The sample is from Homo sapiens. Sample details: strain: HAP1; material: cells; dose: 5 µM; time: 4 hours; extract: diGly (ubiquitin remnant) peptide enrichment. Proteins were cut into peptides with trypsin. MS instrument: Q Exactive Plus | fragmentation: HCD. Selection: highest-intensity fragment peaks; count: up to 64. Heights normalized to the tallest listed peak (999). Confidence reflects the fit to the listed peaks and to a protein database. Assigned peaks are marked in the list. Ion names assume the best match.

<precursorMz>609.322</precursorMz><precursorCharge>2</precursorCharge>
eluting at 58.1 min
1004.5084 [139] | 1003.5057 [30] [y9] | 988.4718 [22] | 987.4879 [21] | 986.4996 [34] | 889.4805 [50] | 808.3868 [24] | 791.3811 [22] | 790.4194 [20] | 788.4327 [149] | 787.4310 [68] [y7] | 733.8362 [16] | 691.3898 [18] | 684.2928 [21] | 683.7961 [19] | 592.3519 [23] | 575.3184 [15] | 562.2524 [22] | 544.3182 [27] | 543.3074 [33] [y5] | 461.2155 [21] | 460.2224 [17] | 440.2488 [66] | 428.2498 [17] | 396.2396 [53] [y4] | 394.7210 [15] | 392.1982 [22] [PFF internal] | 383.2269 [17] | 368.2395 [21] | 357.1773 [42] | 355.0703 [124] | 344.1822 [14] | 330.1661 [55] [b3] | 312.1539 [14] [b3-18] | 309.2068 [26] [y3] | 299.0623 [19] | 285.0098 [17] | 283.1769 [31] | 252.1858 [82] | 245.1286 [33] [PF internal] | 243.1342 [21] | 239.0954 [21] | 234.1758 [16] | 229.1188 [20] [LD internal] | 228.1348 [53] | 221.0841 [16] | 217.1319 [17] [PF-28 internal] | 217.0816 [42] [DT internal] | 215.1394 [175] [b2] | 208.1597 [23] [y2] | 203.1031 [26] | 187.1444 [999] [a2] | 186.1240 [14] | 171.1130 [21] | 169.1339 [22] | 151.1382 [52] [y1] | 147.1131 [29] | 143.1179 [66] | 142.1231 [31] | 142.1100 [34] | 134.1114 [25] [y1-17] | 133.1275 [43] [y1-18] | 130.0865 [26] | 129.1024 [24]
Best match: TLDTPFFSTGK(+4)
Chance of being right: 99%
Not ruled out: none found
Mods: a SILAC label on K11
Formula: C56H80[2H]4N12O18
Cleavages seen: 8 of 10
Protein: Centromere protein C (CENPC, Q03188)
Residues: 861-871
Measured neutral mass: 1216.629 Da